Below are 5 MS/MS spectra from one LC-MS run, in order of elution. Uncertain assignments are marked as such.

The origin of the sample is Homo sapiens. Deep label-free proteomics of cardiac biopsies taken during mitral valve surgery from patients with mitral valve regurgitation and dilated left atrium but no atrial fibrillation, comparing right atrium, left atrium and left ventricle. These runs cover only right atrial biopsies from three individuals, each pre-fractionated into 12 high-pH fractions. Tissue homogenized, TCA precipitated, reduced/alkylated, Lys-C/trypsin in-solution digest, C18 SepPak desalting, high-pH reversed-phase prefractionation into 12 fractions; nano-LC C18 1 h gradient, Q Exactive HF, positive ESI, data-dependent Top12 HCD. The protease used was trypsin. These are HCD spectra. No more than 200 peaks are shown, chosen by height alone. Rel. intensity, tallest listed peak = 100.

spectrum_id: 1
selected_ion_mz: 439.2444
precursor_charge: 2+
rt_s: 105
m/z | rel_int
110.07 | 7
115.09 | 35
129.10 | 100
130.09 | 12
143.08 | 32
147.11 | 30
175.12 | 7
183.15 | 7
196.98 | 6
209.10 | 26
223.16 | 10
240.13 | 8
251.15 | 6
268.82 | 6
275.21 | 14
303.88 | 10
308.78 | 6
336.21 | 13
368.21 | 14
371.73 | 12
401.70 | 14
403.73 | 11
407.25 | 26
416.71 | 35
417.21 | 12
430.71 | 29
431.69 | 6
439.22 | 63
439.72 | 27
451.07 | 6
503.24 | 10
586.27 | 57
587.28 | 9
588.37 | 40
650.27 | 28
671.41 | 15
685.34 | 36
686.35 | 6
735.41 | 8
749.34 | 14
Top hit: AAM[+15.9949]ALEKK (0.90)
PTMs: oxidation on M3
Calculated monoisotopic mass: 876.4739 Da
Mass error: +0.4 ppm
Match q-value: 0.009
From protein: Ferritin light chain (FTL, P02792)
Residues whose order the peaks leave open: A4-E6
Annotated peaks:
147.11	y1
275.21	y2
588.37	y5
735.41	y6
368.21	y6^2
403.73	y7^2
143.08	b2
129.10	y1-18
130.09	y1-17
671.41	y6-64
336.21	y6-64^2
371.73	y7-64^2
115.09	a2
407.25	p-64^2

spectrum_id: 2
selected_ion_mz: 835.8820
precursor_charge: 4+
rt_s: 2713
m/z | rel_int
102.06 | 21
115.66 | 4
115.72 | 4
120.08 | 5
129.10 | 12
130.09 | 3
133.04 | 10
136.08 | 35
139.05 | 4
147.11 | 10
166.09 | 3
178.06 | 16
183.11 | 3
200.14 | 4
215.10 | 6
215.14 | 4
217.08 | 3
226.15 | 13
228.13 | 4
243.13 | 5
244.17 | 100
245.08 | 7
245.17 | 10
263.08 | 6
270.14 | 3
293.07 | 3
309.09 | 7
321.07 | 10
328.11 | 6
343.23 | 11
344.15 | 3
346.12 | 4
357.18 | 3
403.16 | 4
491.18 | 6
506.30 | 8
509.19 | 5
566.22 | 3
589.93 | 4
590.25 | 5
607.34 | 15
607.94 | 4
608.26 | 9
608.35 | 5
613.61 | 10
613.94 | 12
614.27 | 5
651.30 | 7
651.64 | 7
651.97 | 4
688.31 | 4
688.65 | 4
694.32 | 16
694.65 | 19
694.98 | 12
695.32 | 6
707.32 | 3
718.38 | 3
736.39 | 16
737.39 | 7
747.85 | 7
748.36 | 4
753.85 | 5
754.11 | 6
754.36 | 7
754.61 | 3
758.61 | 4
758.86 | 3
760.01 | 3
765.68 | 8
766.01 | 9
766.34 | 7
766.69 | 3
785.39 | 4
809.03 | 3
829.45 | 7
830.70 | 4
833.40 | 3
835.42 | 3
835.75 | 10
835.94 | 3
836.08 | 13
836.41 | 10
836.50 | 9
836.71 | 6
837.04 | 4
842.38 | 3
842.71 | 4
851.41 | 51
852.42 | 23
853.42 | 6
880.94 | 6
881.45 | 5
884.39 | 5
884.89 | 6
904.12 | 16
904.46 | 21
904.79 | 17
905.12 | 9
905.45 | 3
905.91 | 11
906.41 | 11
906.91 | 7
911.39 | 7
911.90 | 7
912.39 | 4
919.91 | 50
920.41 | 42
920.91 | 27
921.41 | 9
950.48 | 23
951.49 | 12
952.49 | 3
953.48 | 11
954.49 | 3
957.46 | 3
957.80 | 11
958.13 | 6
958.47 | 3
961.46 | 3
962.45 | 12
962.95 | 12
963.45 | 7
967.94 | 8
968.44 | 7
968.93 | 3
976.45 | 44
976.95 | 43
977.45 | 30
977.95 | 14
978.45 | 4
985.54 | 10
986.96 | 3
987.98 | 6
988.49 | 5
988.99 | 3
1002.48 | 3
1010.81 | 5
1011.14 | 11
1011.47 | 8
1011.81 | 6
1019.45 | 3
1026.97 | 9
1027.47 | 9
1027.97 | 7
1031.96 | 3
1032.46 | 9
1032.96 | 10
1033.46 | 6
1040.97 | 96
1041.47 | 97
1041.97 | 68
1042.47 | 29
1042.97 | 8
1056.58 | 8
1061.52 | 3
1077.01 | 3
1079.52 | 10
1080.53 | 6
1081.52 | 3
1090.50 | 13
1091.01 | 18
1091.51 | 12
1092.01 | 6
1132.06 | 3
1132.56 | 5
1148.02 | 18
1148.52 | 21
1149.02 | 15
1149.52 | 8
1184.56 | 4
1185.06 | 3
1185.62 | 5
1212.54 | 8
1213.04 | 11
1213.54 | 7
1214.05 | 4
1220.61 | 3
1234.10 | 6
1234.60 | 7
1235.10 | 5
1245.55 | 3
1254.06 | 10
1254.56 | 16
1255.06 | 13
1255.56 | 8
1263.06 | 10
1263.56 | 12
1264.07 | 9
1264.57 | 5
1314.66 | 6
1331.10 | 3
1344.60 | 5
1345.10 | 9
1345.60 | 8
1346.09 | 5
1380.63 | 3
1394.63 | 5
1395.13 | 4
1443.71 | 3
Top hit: no reliable match

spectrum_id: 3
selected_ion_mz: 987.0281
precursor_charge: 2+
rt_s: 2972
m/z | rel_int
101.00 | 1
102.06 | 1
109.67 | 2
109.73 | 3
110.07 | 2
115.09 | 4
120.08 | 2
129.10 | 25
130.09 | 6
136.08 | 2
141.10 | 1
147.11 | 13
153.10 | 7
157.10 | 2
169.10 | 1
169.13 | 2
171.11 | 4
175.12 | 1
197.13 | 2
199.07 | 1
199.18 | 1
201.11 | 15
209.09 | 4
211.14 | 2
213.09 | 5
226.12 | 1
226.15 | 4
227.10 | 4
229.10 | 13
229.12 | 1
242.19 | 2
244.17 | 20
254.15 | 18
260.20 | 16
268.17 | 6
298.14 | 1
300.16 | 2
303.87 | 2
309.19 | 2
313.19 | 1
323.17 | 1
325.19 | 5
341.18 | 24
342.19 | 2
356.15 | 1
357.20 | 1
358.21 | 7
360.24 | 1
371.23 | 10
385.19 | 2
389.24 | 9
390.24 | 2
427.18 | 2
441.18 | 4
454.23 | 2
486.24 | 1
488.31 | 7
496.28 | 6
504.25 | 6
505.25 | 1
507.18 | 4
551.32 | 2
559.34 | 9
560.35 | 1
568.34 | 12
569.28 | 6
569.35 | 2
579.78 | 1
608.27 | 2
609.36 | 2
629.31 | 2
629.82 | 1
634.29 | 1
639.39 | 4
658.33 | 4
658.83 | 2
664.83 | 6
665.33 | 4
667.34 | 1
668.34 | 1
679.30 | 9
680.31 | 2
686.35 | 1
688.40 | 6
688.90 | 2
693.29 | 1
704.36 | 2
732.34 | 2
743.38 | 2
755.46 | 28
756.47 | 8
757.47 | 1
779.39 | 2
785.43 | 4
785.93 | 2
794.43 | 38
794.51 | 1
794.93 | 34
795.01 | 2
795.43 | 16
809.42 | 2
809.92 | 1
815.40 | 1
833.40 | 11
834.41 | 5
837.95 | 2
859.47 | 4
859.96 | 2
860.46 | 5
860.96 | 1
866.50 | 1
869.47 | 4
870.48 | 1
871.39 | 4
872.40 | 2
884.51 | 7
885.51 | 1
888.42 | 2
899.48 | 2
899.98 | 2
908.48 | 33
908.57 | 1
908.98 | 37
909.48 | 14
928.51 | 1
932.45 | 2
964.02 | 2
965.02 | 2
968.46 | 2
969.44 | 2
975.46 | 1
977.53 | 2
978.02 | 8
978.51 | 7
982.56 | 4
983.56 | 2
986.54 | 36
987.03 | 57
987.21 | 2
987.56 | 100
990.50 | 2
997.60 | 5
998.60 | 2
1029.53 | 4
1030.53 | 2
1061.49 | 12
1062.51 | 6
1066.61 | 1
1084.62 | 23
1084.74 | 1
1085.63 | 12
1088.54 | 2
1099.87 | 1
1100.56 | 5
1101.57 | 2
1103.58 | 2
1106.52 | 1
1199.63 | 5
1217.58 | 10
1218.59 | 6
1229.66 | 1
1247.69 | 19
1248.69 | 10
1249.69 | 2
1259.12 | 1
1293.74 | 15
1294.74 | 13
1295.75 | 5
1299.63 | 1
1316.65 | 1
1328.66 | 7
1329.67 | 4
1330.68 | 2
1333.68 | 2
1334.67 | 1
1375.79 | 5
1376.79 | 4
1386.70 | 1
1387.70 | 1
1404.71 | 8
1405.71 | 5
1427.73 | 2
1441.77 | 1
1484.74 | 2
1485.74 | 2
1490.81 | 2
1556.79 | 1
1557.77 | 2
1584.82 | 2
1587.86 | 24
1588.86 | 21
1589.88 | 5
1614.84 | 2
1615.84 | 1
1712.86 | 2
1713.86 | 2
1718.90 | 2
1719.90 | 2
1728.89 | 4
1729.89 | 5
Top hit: no peptide assigned

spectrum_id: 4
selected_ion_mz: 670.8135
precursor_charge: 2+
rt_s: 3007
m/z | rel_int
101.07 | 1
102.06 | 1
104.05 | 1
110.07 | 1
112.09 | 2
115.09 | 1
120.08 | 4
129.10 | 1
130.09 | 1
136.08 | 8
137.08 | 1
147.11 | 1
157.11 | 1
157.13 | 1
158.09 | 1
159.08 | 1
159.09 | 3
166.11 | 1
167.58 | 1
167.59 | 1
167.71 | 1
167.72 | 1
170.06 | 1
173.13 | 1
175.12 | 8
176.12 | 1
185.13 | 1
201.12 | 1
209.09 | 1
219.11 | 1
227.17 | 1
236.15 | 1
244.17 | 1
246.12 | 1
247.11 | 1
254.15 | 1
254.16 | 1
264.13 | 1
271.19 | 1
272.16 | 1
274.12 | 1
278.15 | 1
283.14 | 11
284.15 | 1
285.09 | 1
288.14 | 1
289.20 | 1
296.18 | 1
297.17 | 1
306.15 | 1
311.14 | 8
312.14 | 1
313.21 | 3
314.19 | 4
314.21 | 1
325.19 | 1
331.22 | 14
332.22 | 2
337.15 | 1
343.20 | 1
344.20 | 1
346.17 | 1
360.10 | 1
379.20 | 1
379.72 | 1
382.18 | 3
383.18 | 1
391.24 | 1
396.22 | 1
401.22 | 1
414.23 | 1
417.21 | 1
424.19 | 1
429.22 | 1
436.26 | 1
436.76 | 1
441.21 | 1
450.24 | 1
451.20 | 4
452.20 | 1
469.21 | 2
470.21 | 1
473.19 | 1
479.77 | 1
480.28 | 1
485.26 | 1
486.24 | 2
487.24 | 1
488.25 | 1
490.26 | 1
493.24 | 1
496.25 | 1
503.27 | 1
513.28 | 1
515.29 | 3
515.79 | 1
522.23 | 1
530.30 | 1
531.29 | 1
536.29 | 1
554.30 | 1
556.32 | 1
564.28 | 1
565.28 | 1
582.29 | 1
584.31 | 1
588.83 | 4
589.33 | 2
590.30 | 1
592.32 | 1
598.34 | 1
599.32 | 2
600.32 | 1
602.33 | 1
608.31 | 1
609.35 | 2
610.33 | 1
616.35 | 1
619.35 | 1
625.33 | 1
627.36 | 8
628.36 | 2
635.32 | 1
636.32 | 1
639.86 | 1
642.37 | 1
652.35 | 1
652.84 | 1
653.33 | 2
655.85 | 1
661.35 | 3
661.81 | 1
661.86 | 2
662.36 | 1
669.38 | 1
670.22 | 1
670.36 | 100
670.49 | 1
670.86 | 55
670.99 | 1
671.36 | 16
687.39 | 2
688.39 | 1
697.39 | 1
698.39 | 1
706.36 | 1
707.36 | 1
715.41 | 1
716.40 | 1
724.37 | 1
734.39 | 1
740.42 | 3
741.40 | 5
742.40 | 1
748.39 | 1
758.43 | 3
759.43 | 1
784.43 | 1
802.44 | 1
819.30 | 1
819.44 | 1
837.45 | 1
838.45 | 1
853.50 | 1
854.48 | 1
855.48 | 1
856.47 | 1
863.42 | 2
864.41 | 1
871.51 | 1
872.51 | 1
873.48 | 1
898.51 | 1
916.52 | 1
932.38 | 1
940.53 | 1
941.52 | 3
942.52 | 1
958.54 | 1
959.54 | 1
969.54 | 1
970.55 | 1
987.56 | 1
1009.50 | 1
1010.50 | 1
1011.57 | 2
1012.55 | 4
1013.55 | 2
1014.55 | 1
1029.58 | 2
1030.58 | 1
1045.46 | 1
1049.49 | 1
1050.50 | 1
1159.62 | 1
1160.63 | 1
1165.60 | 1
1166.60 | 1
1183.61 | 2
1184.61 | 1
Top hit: QYWDEDLLMK (0.90)
PTMs: none
Calculated monoisotopic mass: 1339.6118 Da
Mass error: +0.5 ppm
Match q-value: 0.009
From protein: Secretogranin-2 (SCG2, P13521)
Residues whose order the peaks leave open: Q1-Y2, D6-L7
Annotated peaks:
147.11	y1
278.15	y2
391.24	y3
619.35	y5
748.39	y6
863.42	y7
1049.49	y8
129.10	y1-18
130.09	y1-17
602.33	y5-17
274.12	b2-18
819.30	b6-18
932.38	b7-18
1045.46	b8-18
101.07	a1
264.13	a2
661.81	p-18^2
102.06	imm(E)
104.05	imm(M)
136.08	imm(Y)
159.09	imm(W)
137.08	imm(Y) iso1
864.41	y7 iso1
1050.50	y8 iso1

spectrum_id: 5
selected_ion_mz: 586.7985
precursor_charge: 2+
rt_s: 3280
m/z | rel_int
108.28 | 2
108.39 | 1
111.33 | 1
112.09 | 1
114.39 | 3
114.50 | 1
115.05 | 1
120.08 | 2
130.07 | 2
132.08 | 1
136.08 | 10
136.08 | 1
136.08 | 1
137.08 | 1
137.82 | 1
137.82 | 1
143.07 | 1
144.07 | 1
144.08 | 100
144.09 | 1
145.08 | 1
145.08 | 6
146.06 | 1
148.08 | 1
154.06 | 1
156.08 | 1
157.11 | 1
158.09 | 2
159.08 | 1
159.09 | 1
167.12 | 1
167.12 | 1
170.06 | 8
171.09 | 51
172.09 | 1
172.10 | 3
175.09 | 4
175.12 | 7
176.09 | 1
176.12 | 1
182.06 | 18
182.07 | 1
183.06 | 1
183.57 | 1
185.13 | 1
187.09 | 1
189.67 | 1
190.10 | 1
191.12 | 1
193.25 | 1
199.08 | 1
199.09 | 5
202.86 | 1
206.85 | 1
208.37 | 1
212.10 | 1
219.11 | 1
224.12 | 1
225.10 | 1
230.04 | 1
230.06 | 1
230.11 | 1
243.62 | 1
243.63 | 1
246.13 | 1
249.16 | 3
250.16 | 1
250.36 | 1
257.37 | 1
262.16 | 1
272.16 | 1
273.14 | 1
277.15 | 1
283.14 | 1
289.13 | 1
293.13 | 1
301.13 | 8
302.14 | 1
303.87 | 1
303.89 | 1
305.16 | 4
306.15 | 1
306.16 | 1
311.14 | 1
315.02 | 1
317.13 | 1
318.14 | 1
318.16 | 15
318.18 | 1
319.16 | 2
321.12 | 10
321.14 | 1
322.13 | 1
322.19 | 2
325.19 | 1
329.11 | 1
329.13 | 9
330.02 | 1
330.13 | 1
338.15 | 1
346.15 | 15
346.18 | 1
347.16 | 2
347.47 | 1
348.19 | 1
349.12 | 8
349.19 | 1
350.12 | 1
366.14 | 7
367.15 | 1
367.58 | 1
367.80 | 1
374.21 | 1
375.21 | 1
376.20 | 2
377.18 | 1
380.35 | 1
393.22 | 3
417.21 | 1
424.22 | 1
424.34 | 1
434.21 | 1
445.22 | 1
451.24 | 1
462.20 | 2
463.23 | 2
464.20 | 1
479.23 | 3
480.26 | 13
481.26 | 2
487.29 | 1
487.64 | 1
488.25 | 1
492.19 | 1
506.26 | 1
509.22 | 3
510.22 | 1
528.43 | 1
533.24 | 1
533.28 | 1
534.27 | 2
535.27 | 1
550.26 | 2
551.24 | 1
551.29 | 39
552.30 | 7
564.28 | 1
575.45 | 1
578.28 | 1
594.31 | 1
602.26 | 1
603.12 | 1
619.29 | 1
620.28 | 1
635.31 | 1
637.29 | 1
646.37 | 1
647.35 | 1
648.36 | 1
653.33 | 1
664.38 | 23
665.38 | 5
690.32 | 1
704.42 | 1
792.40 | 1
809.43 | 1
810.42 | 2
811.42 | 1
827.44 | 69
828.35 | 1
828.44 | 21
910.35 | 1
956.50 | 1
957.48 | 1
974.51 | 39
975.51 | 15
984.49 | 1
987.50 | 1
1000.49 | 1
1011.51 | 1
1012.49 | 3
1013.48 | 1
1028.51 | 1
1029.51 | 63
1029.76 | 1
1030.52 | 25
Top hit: no confident match